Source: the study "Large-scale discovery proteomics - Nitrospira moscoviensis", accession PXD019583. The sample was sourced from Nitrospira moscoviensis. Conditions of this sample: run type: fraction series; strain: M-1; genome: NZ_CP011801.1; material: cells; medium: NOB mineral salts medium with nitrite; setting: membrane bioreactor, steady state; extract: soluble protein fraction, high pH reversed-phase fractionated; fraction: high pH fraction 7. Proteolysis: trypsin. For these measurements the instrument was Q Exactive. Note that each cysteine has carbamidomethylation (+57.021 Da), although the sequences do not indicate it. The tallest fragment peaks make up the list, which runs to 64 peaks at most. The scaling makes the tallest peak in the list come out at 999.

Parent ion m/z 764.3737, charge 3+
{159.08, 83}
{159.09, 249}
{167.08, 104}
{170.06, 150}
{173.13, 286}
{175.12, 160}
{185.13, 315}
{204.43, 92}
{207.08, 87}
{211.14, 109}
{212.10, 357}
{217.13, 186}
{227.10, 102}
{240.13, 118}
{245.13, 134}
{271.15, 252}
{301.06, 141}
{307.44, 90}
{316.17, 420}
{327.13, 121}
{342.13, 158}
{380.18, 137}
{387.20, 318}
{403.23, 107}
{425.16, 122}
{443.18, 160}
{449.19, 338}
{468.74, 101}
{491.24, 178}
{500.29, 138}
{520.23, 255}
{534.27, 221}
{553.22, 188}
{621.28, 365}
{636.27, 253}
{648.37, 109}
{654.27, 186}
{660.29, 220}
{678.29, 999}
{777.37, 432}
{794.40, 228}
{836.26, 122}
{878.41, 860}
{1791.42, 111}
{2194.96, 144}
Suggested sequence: LAMIAFPNPEDTITVGTAGCGR - 90%
Monoisotopic mass: 2290.1086 Da; Backbone bonds with an ion: 10 of 21; Organism: Nitrospira moscoviensis; Neutral mass: 2290.099 Da; Order not fixed by the main ion series: L1-A2, I4-A5, F6-I13, G19-G21
Annotated peaks:
| m/z | ion |
|---|---|
| 175.12 | y1 |
| 449.19 | y4 |
| 520.23 | y5 |
| 621.28 | y6 |
| 678.29 | y7 |
| 777.37 | y8 |
| 878.41 | y9 |
| 185.13 | b2 |
| 316.17 | b3 |
| 500.29 | b5 |
| 660.29 | y7-H2O |
| 380.18 | y8-H2O 2+ |
| 159.08 | internal GT |
| 212.10 | internal PN |
| 217.13 | internal MI-CO |
| 227.10 | internal PE |
| 245.13 | internal MI |
| 342.13 | internal PED |
| 387.20 | internal AMIA |
| 443.18 | internal PEDT |
| 553.22 | internal PNPED |
| 654.27 | internal PNPEDT |